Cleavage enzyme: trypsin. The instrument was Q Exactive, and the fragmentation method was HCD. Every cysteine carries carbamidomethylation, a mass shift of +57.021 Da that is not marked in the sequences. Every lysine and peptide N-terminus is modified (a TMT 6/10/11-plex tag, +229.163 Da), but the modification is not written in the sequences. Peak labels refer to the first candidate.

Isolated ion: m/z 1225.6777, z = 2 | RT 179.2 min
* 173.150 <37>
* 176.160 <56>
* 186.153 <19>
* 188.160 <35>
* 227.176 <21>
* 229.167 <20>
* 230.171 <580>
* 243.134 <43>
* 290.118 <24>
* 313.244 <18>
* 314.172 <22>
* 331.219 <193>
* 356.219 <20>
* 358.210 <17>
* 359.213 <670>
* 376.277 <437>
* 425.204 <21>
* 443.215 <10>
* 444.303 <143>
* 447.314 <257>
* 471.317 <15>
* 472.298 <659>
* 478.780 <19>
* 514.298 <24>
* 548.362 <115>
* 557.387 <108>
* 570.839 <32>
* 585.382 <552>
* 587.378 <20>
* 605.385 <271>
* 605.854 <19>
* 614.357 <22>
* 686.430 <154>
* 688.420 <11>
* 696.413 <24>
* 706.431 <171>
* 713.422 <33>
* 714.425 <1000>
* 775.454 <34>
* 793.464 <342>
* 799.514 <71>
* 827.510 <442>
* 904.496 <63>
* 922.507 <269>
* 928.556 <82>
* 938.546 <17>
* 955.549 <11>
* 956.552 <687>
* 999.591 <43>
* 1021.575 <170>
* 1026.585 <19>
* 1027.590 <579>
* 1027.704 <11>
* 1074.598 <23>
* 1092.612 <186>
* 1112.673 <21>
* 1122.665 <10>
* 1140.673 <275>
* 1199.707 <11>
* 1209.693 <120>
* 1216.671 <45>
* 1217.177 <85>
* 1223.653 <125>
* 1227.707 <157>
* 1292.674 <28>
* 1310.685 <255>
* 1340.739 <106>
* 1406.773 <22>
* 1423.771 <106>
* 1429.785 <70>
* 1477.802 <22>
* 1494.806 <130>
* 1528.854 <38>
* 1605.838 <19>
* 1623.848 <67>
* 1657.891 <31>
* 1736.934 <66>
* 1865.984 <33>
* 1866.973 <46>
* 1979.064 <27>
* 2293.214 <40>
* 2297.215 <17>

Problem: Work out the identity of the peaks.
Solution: 227.176 = int(LL), 230.171 = tag ion, 243.134 = int(LE), 290.118 = int(SMA), 314.172 = int(LEA), 331.219 = a1, 356.219 = int(LLE), 359.213 = b1, 376.277 = y1, 443.215 = int(ELEA), 444.303 = a2, 447.314 = y2, 472.298 = b2, 548.362 = y3, 557.387 = a3, 585.382 = b3, 587.378 = y4-H2O, 605.385 = y4, 686.430 = a4, 688.420 = y5-H2O, 696.413 = b4-H2O, 706.431 = y5, 714.425 = b4, 775.454 = y6-H2O, 793.464 = y6, 799.514 = a5, 827.510 = b5, 904.496 = y7-H2O, 922.507 = y7, 928.556 = a6, 938.546 = b6-H2O, 956.552 = b6, 999.591 = a7, 1021.575 = y8, 1027.590 = b7, 1074.598 = y9-H2O, 1092.612 = y9, 1112.673 = a8, 1122.665 = b8-H2O, 1140.673 = b8, 1199.707 = a9, 1209.693 = b9-H2O, 1216.671 = precursor-H2O^2+, 1217.177 = precursor-NH3^2+, 1223.653 = y10, 1227.707 = b9, 1292.674 = y11-H2O, 1310.685 = y11, 1340.739 = b10-H2O, 1423.771 = y12, 1429.785 = b11, 1494.806 = y13, 1528.854 = b12, 1605.838 = y14-H2O, 1623.848 = y14, 1657.891 = b13, 1736.934 = y15, 1865.984 = y16, 1866.973 = y16 iso1, 1979.064 = y17

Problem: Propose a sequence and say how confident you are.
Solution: ELLELEALSMAVESTGTAK
Probability: 99%
Also possible: -

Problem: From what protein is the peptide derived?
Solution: Major vault protein (MVP, Q14764), residues 705 to 723.